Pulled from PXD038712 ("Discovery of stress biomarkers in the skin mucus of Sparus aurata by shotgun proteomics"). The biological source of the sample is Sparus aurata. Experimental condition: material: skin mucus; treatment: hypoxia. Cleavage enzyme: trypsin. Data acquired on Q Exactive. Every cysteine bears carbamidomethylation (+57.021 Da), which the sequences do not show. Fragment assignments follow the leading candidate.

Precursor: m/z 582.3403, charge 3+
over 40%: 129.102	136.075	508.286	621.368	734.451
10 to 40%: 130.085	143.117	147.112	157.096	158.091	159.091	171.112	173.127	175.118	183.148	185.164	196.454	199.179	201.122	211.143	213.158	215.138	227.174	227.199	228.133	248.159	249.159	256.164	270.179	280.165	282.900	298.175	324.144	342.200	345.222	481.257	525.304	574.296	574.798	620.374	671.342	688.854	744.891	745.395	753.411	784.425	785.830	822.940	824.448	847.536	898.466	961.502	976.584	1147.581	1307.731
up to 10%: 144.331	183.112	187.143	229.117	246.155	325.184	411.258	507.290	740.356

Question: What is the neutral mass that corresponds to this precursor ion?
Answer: 1743.999 Da, from (m/z − 1.00728) × 3.

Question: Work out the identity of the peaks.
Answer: 175.118 y1, 228.133 b2, 345.222 y3, 298.175 PLS internal, 158.091 y1-17, 525.304 b5, 1307.731 y11, 280.165 PLS-18 internal, 620.374 b6-18, 507.290 b5-18, 246.155 y2, 411.258 PLSL internal, 325.184 b3

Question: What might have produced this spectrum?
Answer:
1. INPLSLM(ox)EIILFVAR (99%)